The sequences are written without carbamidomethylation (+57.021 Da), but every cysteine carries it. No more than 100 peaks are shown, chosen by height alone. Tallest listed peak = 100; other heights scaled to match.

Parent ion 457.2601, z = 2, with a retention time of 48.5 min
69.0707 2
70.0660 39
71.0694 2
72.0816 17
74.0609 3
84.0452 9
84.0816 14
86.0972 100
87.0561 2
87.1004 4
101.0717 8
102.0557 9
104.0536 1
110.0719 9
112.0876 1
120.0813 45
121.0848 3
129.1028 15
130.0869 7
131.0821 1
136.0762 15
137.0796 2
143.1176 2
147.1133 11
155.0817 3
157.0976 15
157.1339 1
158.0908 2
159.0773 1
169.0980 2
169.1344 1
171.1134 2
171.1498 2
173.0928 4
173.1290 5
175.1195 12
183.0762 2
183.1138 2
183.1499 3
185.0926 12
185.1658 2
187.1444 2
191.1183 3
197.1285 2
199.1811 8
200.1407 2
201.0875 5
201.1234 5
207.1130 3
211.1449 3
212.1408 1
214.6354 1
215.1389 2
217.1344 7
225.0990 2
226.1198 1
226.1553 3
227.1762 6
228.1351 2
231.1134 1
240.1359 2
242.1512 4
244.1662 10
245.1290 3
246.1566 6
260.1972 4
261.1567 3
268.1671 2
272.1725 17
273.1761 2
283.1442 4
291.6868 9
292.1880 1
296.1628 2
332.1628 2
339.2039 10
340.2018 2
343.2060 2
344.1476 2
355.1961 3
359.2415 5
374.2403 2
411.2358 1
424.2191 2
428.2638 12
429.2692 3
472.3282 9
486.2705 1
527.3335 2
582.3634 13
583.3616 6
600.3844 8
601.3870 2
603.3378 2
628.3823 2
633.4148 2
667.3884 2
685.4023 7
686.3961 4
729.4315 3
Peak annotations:
| m/z | ion |
|---|---|
| 147.1133 | y1 +K |
| 244.1662 | y2 +P |
| 582.3634 | y5 +PLQ |
| 291.6868 | y5++ |
| 729.4315 | y6 +F |
| 185.0926 | b2 +SP |
| 332.1628 | b3 +F |
| 129.1028 | y1-H2O |
| 130.0869 | y1-NH3 |
| 226.1553 | y2-H2O |
| 355.1961 | y3-NH3 |
| 157.0976 | a2 |
| 183.1499 | PL-CO internal |
| 211.1449 | PL internal |
| 217.1344 | PF-CO internal |
| 226.1198 | QP internal |
| 242.1512 | LQ internal |
| 245.1290 | PF internal |
| 339.2039 | PLQ internal |
| 486.2705 | FPLQ internal |
| 70.0660 | Imm-P |
| 84.0452 | Imm-Q-NH3 |
| 84.0816 | Imm-K-NH3 |
| 86.0972 | Imm-L/I |
| 101.0717 | Imm-Q |
| 120.0813 | Imm-F |
| 71.0694 | Imm-P isotope |
| 87.1004 | Imm-L/I isotope |
| 121.0848 | Imm-F isotope |
| 292.1880 | y5++ isotope |
| 583.3616 | y5 isotope |
Possible identities:
* SPFPLQPK: strong, 90%
Mods: none | Calculated monoisotopic mass: 912.5069 Da | Precursor mass error: -1.4 ppm | Bond coverage: 4 of 7 | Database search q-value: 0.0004 | Source protein: Integrator complex subunit 14 (INTS14, Q96SY0) | Neutral mass: 912.506 Da

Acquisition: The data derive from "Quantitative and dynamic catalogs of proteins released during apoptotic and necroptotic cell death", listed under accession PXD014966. Derived from Homo sapiens. Experimental condition: treatment: vehicle (DMSO); time: 7 h; method: label-free. The proteins were cleaved with trypsin. Precursor fragmentation: HCD.